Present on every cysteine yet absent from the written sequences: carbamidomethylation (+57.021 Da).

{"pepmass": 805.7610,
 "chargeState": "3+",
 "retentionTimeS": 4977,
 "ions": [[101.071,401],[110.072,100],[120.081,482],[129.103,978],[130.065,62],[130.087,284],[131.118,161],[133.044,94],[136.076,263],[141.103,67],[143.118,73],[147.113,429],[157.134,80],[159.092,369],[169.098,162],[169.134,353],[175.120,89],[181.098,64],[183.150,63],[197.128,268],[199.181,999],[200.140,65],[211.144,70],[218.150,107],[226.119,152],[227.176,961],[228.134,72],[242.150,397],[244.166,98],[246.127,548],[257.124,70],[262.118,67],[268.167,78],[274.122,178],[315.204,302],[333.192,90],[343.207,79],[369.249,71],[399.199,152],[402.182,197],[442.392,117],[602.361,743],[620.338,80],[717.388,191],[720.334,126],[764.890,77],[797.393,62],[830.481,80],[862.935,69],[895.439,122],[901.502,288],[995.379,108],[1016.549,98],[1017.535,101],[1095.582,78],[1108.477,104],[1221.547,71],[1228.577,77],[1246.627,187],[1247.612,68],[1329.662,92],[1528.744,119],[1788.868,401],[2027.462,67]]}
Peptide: no reliable match
Precursor neutral mass: 2414.261 Da

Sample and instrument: The sample: organism: Treponema sp. T19; material: cell pellet. The proteins underwent trypsin digestion. Analysis was carried out on Q Exactive.